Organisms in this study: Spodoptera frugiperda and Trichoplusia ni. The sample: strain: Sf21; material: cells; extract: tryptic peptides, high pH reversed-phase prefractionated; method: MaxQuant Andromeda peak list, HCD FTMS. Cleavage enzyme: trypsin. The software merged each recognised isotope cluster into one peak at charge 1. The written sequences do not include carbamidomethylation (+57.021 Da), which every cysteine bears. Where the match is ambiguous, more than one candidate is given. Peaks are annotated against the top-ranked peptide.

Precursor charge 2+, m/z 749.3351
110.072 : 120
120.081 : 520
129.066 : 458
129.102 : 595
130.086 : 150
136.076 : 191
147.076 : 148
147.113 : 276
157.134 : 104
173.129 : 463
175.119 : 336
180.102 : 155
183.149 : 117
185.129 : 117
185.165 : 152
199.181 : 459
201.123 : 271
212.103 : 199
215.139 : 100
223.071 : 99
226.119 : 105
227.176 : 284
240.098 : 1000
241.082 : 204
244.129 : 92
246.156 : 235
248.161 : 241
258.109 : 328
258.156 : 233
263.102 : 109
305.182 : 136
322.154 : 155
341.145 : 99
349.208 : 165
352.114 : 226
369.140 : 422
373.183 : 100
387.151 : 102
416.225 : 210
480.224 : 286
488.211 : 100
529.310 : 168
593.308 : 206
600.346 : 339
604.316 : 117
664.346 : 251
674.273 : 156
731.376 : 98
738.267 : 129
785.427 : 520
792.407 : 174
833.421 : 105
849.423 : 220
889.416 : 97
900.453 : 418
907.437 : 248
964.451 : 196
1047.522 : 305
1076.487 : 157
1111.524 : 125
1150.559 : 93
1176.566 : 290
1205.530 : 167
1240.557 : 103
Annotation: 120.081 imm(F), 175.119 y1, 240.098 b2-H2O, 241.082 b2-NH3, 246.156 y2, 258.109 b2, 369.140 b3-H2O, 387.151 b3, 416.225 y4-CH4SO, 480.224 y4, 529.310 y5-CH4SO, 593.308 y5, 600.346 y6-CH4SO, 664.346 y6, 785.427 y8-CH4SO, 792.407 y7, 849.423 y8, 900.453 y9-CH4SO, 964.451 y9, 1047.522 y10-CH4SO, 1111.524 y10, 1176.566 y11-CH4SO, 1240.557 y11
Top candidate: EQEFDGQALSM[+15.9949]AR
Est. probability: 0.50
Competing matches: EQEFDGQAISM[+15.9949]AR (0.50)
Measured neutral mass: 1496.656 Da